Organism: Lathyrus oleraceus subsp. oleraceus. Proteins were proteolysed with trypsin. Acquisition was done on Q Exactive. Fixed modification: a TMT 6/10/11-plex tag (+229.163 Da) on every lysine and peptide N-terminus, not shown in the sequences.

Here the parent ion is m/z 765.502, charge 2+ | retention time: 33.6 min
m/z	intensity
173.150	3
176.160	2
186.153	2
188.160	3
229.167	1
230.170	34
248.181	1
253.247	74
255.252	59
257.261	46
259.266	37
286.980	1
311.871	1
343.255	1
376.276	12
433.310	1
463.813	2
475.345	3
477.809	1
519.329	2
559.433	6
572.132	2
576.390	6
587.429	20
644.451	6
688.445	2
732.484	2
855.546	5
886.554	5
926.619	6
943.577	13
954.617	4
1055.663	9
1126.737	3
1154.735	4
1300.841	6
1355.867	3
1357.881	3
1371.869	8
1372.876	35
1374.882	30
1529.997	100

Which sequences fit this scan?
KGPGGVTVK
Confidence in the match: 0.99

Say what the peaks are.
tag ion at 230.170 | y1 at 376.276 | y2 at 475.345 | b6(2+) at 477.809 | b7-H2O(2+) at 519.329 | a1 at 559.433 | y3 at 576.390 | b1 at 587.429 | b2 at 644.451 | y5 at 732.484 | b5 at 855.546 | y7 at 886.554 | a6 at 926.619 | y8 at 943.577 | b6 at 954.617 | b7 at 1055.663 | a8 at 1126.737 | b8 at 1154.735 | parent at 1529.997

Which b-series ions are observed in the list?
b1, b2, b5, b6, b7 and b8.

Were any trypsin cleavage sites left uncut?
Number missed: 1, directly after K1.